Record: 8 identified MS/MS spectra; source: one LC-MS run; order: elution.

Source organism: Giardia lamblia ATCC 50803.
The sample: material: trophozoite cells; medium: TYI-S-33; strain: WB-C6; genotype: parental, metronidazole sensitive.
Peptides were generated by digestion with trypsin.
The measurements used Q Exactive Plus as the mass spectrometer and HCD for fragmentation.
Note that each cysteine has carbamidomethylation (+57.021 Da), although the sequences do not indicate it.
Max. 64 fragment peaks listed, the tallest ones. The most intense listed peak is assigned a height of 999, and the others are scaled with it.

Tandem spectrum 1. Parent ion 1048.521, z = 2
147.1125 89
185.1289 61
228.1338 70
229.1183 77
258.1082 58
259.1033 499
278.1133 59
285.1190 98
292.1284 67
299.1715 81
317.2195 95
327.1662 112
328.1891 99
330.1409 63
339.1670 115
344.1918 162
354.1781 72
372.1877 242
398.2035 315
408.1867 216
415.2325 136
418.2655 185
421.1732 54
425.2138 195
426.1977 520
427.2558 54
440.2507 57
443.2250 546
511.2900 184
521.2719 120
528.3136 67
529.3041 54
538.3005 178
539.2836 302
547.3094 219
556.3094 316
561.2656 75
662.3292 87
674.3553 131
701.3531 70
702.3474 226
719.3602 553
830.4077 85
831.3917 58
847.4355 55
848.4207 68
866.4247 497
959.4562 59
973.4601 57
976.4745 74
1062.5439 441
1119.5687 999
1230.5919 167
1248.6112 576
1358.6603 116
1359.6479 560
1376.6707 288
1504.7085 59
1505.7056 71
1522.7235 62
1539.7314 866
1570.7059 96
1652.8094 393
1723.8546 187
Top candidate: SGNLALYQEGPVFGDETGIK picked at isotope +1 (prob. 0.99)
Peak assignments:
m/z 147.1125: y1
m/z 317.2195: y3
m/z 418.2655: y4
m/z 547.3094: y5
m/z 662.3292: y6
m/z 866.4247: y8
m/z 1062.5439: y10
m/z 1119.5687: y11
m/z 1248.6112: y12
m/z 1539.7314: y14
m/z 1652.8094: y15
m/z 1723.8546: y16
m/z 259.1033: b3
m/z 372.1877: b4
m/z 443.2250: b5
m/z 556.3094: b6
m/z 847.4355: b8
m/z 976.4745: b9
m/z 848.4207: y8-H2O
m/z 1230.5919: y12-H2O
m/z 354.1781: b4-H2O
m/z 425.2138: b5-H2O
m/z 426.1977: b5-NH3
m/z 538.3005: b6-H2O
m/z 539.2836: b6-NH3
m/z 702.3474: b7-NH3
m/z 830.4077: b8-NH3
m/z 1359.6479: b13-NH3
m/z 344.1918: a4
m/z 415.2325: a5
m/z 528.3136: a6
m/z 185.1289: internal-LA
m/z 228.1338: internal-NL
m/z 258.1082: internal-QE
m/z 292.1284: internal-YQ
m/z 299.1715: internal-NLA
m/z 421.1732: internal-YQE

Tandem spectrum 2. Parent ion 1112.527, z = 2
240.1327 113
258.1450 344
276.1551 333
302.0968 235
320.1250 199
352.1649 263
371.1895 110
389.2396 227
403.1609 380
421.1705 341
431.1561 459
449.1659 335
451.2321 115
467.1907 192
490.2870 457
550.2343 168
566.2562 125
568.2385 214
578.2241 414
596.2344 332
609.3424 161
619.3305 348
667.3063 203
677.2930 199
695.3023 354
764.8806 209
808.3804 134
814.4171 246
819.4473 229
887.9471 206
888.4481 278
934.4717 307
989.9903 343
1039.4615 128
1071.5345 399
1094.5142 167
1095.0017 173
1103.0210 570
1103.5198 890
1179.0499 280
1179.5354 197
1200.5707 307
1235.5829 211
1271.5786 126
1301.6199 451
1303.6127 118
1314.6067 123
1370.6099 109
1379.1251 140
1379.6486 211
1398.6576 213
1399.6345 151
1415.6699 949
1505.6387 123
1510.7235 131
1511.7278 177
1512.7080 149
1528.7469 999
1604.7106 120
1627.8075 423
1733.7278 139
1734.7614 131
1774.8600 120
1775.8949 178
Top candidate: EDGFFVLNTEHDTVETLEK picked at isotope +1 (prob. 0.99)
Peak assignments:
m/z 276.1551: y2
m/z 389.2396: y3
m/z 490.2870: y4
m/z 619.3305: y5
m/z 819.4473: y7
m/z 934.4717: y8
m/z 1071.5345: y9
m/z 1200.5707: y10
m/z 1301.6199: y11
m/z 1415.6699: y12
m/z 1528.7469: y13
m/z 764.8806: y13++
m/z 1627.8075: y14
m/z 814.4171: y14++
m/z 1774.8600: y15
m/z 887.9471: y15++
m/z 989.9903: y17++
m/z 302.0968: b3
m/z 449.1659: b4
m/z 596.2344: b5
m/z 695.3023: b6
m/z 808.3804: b7
m/z 1505.6387: b13
m/z 1604.7106: b14
m/z 258.1450: y2-H2O
m/z 1510.7235: y13-H2O
m/z 1511.7278: y13-NH3
m/z 431.1561: b4-H2O
m/z 578.2241: b5-H2O
m/z 677.2930: b6-H2O
m/z 1271.5786: b11-H2O
m/z 421.1705: a4
m/z 568.2385: a5
m/z 667.3063: a6
m/z 1103.0210: p-H2O++
m/z 1103.5198: p-NH3++
m/z 320.1250: internal-DGF
m/z 352.1649: internal-GFF
m/z 451.2321: internal-GFFV
m/z 467.1907: internal-DGFF
m/z 888.4481: y15++ 13C

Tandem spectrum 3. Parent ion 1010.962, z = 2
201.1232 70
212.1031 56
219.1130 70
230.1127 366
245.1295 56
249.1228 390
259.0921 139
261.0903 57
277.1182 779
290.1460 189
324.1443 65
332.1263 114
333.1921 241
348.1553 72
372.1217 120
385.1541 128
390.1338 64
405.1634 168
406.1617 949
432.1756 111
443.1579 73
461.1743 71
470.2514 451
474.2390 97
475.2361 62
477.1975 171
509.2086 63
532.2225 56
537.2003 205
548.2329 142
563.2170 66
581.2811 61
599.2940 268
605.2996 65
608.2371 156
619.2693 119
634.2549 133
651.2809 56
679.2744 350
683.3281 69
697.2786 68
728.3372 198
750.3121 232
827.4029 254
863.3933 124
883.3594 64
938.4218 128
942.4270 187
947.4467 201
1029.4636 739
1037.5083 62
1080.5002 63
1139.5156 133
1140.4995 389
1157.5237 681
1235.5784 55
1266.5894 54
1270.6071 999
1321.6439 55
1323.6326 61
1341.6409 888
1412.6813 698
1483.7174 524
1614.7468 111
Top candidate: FEEMAAALQSDVEEHWK picked at isotope +1 (prob. 0.99)
Peak assignments:
m/z 333.1921: y2
m/z 470.2514: y3
m/z 599.2940: y4
m/z 728.3372: y5
m/z 827.4029: y6
m/z 942.4270: y7
m/z 1029.4636: y8
m/z 1157.5237: y9
m/z 1270.6071: y10
m/z 1341.6409: y11
m/z 1412.6813: y12
m/z 1483.7174: y13
m/z 1614.7468: y14
m/z 277.1182: b2
m/z 406.1617: b3
m/z 537.2003: b4
m/z 608.2371: b5
m/z 679.2744: b6
m/z 750.3121: b7
m/z 863.3933: b8
m/z 581.2811: y4-H2O
m/z 1139.5156: y9-H2O
m/z 1140.4995: y9-NH3
m/z 1323.6326: y11-H2O
m/z 249.1228: a2
m/z 509.2086: a4
m/z 651.2809: a6
m/z 259.0921: internal-EE
m/z 261.0903: internal-EM
m/z 324.1443: internal-HW
m/z 332.1263: internal-EMA
m/z 372.1217: internal-EEM-H2O
m/z 390.1338: internal-EEM

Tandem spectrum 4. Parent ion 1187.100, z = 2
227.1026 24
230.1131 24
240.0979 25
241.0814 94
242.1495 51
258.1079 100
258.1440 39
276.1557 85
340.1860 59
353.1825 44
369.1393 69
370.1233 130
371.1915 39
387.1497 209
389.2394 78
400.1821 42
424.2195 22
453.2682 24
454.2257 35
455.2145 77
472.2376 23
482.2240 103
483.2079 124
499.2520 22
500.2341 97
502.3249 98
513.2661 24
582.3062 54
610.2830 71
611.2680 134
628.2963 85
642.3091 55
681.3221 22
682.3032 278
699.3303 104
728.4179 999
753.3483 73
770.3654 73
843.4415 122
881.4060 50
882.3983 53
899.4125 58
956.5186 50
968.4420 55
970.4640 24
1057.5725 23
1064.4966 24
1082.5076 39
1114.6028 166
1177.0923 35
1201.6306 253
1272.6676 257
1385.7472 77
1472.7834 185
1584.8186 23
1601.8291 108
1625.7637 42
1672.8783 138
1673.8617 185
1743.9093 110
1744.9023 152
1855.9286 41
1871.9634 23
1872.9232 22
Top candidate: QEELQAAESLASGTLDPELLEK picked at isotope +2 (prob. 0.99)
Peak assignments:
m/z 276.1557: y2
m/z 389.2394: y3
m/z 502.3249: y4
m/z 728.4179: y6
m/z 843.4415: y7
m/z 956.5186: y8
m/z 1057.5725: y9
m/z 1114.6028: y10
m/z 1201.6306: y11
m/z 1272.6676: y12
m/z 1385.7472: y13
m/z 1472.7834: y14
m/z 1601.8291: y15
m/z 1672.8783: y16
m/z 1743.9093: y17
m/z 1871.9634: y18
m/z 258.1079: b2
m/z 387.1497: b3
m/z 500.2341: b4
m/z 628.2963: b5
m/z 699.3303: b6
m/z 770.3654: b7
m/z 899.4125: b8
m/z 258.1440: y2-H2O
m/z 1584.8186: y15-NH3
m/z 240.0979: b2-H2O
m/z 241.0814: b2-NH3
m/z 369.1393: b3-H2O
m/z 370.1233: b3-NH3
m/z 482.2240: b4-H2O
m/z 483.2079: b4-NH3
m/z 610.2830: b5-H2O
m/z 611.2680: b5-NH3
m/z 681.3221: b6-H2O
m/z 682.3032: b6-NH3
m/z 753.3483: b7-NH3
m/z 881.4060: b8-H2O
m/z 882.3983: b8-NH3
m/z 968.4420: b9-H2O
m/z 1082.5076: b10-NH3
m/z 1625.7637: b16-H2O
m/z 230.1131: a2
m/z 472.2376: a4
m/z 1177.0923: p-H2O++
m/z 227.1026: internal-PE
m/z 242.1495: internal-LQ
m/z 340.1860: internal-PEL
m/z 353.1825: internal-ELQ-H2O
m/z 371.1915: internal-ELQ
m/z 400.1821: internal-QAAE
m/z 453.2682: internal-PELL
m/z 455.2145: internal-LDPE
m/z 1744.9023: y17 13C

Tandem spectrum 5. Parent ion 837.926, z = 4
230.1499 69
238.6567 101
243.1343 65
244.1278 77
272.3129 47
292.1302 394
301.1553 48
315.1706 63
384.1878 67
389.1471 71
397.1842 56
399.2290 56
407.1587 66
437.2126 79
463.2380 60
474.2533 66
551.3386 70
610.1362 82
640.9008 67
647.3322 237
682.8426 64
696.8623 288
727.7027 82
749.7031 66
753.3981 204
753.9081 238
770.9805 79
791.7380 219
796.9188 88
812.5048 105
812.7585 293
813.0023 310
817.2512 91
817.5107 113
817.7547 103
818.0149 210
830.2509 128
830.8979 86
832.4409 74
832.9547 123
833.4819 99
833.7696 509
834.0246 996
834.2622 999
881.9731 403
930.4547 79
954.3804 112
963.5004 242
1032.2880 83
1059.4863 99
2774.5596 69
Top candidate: KDPQDRPLEDVVISAVYVTKPDPYTLDSW picked at isotope +2 (prob. 0.90)
Peak assignments:
m/z 292.1302: y2
m/z 407.1587: y3
m/z 244.1278: b2
m/z 647.3322: b11++
m/z 696.8623: b12++
m/z 753.3981: b13++
m/z 796.9188: b14++
m/z 832.4409: b15++
m/z 881.9731: b16++
m/z 963.5004: b17++
m/z 389.1471: y3-H2O

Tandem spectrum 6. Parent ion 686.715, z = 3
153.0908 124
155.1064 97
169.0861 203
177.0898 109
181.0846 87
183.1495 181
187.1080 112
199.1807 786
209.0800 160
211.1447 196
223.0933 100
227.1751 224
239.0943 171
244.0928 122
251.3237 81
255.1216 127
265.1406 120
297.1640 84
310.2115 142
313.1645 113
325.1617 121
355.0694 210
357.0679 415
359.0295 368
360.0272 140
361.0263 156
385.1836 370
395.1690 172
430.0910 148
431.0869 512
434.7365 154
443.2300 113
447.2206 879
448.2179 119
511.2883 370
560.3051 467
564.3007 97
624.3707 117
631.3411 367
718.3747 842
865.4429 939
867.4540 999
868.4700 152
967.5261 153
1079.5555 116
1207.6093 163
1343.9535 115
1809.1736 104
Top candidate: LIPIVNSLQDVFSAIGQDK picked at isotope +1 (prob. 0.99)
Peak assignments:
m/z 447.2206: y4
m/z 560.3051: y5
m/z 631.3411: y6
m/z 718.3747: y7
m/z 865.4429: y8
m/z 1207.6093: y11
m/z 867.4540: y16++
m/z 227.1751: b2
m/z 199.1807: a2
m/z 183.1495: internal-IP-CO
m/z 211.1447: internal-IP
m/z 244.0928: internal-QD
m/z 310.2115: internal-PIV
m/z 511.2883: internal-PIVNS
m/z 624.3707: internal-PIVNSL

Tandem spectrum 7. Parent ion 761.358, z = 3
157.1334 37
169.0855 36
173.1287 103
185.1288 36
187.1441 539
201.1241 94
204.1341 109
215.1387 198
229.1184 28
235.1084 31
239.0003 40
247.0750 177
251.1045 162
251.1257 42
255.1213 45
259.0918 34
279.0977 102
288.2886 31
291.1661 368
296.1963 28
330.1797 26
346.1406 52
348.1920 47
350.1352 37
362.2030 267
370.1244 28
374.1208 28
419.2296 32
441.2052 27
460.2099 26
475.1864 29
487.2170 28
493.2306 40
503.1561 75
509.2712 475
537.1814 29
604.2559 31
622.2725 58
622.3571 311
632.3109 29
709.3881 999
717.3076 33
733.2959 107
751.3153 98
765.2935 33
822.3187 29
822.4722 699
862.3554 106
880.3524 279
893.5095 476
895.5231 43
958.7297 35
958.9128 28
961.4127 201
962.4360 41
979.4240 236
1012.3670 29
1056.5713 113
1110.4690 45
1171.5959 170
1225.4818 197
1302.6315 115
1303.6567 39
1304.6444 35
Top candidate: TLYDEEEVMDYAISLFASGK picked at isotope +1 (prob. 0.99)
Peak assignments:
m/z 204.1341: y2
m/z 291.1661: y3
m/z 362.2030: y4
m/z 509.2712: y5
m/z 622.3571: y6
m/z 709.3881: y7
m/z 822.4722: y8
m/z 893.5095: y9
m/z 1056.5713: y10
m/z 1171.5959: y11
m/z 1302.6315: y12
m/z 215.1387: b2
m/z 493.2306: b4
m/z 622.2725: b5
m/z 751.3153: b6
m/z 880.3524: b7
m/z 979.4240: b8
m/z 1110.4690: b9
m/z 1225.4818: b10
m/z 604.2559: b5-H2O
m/z 961.4127: b8-H2O
m/z 187.1441: a2
m/z 157.1334: internal-AI-CO
m/z 173.1287: internal-IS-CO
m/z 185.1288: internal-AI
m/z 201.1241: internal-IS
m/z 229.1184: internal-EV
m/z 235.1084: internal-YA
m/z 247.0750: internal-MD
m/z 251.1045: internal-YD-CO
m/z 259.0918: internal-EE
m/z 279.0977: internal-YD
m/z 346.1406: internal-VMD
m/z 348.1920: internal-YAI
m/z 350.1352: internal-DYA
m/z 374.1208: internal-DEE
m/z 419.2296: internal-SLFA
m/z 475.1864: internal-EVMD
m/z 537.1814: internal-YDEE

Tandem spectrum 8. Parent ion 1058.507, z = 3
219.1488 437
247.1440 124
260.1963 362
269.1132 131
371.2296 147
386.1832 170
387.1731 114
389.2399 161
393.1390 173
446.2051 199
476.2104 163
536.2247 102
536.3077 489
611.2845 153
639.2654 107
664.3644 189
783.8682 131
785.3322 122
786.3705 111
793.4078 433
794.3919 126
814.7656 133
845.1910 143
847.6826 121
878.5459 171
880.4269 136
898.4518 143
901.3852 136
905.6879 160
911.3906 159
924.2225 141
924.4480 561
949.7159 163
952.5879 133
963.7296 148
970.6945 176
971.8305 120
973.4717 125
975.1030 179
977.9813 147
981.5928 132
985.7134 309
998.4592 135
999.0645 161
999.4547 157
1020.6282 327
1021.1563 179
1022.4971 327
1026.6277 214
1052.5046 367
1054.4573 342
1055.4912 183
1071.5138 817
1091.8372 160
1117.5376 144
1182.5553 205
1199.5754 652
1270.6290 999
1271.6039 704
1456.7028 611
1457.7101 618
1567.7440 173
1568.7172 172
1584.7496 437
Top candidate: FVNDYYTLTSIDGVQWAQFMEQFEIK picked at isotope +1 (prob. 0.99)
Peak assignments:
m/z 260.1963: y2
m/z 389.2399: y3
m/z 536.3077: y4
m/z 664.3644: y5
m/z 793.4078: y6
m/z 924.4480: y7
m/z 1071.5138: y8
m/z 1199.5754: y9
m/z 1456.7028: y11
m/z 1584.7496: y12
m/z 247.1440: b2
m/z 476.2104: b4
m/z 371.2296: y3-H2O
m/z 1182.5553: y9-NH3
m/z 783.8682: y12-H2O++
m/z 998.4592: b8-H2O
m/z 999.4547: b8-NH3
m/z 219.1488: a2
m/z 1052.5046: p-NH3+++
m/z 386.1832: internal-QWA
m/z 393.1390: internal-NDY
m/z 1457.7101: y11 13C